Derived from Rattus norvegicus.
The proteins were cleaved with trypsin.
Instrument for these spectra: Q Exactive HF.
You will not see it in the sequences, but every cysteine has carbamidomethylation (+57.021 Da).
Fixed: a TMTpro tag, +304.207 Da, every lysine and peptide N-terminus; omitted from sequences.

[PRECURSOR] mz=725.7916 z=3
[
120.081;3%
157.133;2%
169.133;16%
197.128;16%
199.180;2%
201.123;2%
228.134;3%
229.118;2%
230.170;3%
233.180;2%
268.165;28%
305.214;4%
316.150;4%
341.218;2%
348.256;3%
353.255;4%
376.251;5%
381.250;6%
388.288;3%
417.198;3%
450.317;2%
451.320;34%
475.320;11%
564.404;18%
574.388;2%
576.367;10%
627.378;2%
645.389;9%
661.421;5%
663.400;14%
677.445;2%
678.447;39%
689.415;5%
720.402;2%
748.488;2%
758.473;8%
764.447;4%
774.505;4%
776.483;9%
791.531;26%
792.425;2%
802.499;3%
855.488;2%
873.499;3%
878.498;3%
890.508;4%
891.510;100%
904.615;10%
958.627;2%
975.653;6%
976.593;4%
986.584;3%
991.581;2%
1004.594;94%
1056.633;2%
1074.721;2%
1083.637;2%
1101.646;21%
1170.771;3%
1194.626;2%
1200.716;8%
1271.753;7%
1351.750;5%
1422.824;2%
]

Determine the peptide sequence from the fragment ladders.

For precursor m/z 725.7916 and charge 3+: neutral mass 2174.353 Da.

y-ion series, C-terminus onward, starting at 19.018 (water plus a proton):
y1 451.320: +432.302 = K(+304.21)
y2 564.404: +113.084 = L/I
y3 678.447: +114.043 = N
y4 791.531: +113.084 = L/I
y5 904.615: +113.084 = L/I
y6 975.653: +71.038 = A
y7 1074.721: +99.068 = V
From the end of the y ladder to the whole peptide (MH+): 1100.64 = a stretch that the mass alone does not identify

Series: b; read from: N-terminus; start: a proton (1.007):
b1 376.251: +375.244 = A with the terminal +304.21
b2 475.320: +99.069 = V
b3 576.367: +101.047 = T
b4 663.400: +87.033 = S
b5 776.483: +113.083 = L/I
b6 891.510: +115.027 = D
b7 1004.594: +113.084 = L/I
b8 1101.646: +97.052 = P
b9 1200.716: +99.070 = V
b10 1271.753: +71.037 = A

Match = AVTSLDLPVAIINLK, mass (calc.) = 2174.354 Da. These steps cannot tell L from I.

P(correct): 99%
Ion assignments:
451.320,y1
564.404,y2
678.447,y3
791.531,y4
904.615,y5
975.653,y6
1074.721,y7
376.251,b1
475.320,b2
576.367,b3
663.400,b4
776.483,b5
891.510,b6
1004.594,b7
1101.646,b8
1200.716,b9
1271.753,b10
661.421,y3-NH3
774.505,y4-NH3
958.627,y6-NH3
645.389,b4-H2O
758.473,b5-H2O
873.499,b6-H2O
986.584,b7-H2O
1083.637,b8-H2O
348.256,a1
748.488,a5
976.593,a7
169.133,int PV-CO
197.128,int PV
201.123,int VT
228.134,int IN
229.118,int LD
268.165,int PVA
316.150,int SLD
341.218,int IIN
381.250,int LPVA
417.198,int TSLD
305.214,intact tag